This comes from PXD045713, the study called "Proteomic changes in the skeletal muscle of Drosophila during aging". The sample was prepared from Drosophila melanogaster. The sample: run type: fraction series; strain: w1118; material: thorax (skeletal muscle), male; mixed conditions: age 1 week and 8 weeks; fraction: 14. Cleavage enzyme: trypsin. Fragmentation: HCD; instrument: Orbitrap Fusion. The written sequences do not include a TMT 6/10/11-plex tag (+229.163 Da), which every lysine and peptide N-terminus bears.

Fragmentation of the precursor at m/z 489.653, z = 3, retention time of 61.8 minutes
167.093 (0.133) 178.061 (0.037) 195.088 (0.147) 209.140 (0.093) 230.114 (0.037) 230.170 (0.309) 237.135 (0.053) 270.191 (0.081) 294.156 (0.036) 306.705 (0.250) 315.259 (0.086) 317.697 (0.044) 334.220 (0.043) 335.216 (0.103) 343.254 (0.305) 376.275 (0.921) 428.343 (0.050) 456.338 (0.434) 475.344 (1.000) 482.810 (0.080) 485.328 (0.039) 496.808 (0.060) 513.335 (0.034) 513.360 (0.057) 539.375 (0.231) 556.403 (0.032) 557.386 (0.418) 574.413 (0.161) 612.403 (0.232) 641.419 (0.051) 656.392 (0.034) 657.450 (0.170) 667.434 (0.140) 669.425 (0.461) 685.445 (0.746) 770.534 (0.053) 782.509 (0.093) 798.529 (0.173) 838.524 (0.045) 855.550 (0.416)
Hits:
- LITQIGHVK [99%]
Mods: only the fixed ones
Chemical formula: C62[13C]8H121N15[15N]2O16
Theoretical neutral mass: 1465.9386 Da
Source protein: RE22711p (jef, Q8SX39)
Protein's organism: Drosophila melanogaster
Neutral mass: 1465.937 Da
Order taken from the database: none
Annotated peaks: y1+ at 376.275, y2+ at 475.344, y3+ at 612.403, y3++ at 306.705, y4+ at 669.425, y4++ at 335.216, y5+ at 782.509, b1+ at 343.254, b2+ at 456.338, b3+ at 557.386, b4+ at 685.445, b5+ at 798.529, b6+ at 855.550, b7++ at 496.808, b3-H2O+ at 539.375, b4-H2O+ at 667.434, b6-NH3+ at 838.524, a1+ at 315.259, a2+ at 428.343, a4+ at 657.450, a5+ at 770.534, internal GH-CO at 167.093, internal GH at 195.088, internal HV-CO at 209.140, internal TQ at 230.114, internal HV at 237.135, internal GHV at 294.156, whole tag at 230.170